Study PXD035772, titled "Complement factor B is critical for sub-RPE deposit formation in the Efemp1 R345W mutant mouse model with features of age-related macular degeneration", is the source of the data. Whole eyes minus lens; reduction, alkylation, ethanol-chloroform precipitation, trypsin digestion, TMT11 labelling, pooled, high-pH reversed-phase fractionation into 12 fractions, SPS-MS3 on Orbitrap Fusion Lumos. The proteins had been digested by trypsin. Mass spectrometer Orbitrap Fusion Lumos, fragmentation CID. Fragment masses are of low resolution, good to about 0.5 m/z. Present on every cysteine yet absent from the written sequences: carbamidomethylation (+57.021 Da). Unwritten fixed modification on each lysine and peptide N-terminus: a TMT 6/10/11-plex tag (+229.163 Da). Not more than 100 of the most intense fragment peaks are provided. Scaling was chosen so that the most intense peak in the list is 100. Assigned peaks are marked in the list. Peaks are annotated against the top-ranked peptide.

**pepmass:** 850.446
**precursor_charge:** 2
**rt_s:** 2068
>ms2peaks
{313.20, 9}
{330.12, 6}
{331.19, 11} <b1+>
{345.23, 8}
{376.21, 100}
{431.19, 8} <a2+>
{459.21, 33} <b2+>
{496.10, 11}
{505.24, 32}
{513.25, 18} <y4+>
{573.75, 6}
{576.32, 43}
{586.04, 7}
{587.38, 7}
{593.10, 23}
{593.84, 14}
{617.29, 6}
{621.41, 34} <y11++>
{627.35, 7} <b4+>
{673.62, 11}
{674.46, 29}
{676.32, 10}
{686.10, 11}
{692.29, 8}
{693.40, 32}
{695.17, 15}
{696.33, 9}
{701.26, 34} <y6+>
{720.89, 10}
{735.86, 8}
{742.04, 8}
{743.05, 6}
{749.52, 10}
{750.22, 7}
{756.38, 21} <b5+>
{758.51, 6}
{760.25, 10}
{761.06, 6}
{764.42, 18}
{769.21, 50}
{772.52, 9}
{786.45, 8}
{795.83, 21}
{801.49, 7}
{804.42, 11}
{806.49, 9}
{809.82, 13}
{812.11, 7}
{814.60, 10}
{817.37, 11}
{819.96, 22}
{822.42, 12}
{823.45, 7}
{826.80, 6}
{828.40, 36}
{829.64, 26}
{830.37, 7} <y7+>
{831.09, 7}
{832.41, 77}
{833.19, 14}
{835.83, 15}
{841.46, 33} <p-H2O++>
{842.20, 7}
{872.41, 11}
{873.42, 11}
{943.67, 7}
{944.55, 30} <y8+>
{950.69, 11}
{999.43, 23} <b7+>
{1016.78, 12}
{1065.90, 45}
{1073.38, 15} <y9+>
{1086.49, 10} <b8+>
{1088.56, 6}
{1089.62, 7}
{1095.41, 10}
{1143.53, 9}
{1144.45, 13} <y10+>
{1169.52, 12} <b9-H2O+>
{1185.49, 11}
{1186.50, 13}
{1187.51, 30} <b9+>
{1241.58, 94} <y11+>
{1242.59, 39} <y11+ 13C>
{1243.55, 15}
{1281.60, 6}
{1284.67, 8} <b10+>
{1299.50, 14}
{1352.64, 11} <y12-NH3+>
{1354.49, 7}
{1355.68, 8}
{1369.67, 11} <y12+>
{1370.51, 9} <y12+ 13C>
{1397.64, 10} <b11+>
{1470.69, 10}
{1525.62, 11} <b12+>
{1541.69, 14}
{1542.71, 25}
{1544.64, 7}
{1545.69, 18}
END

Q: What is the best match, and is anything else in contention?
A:
* TQPAENESTPIQR, 99%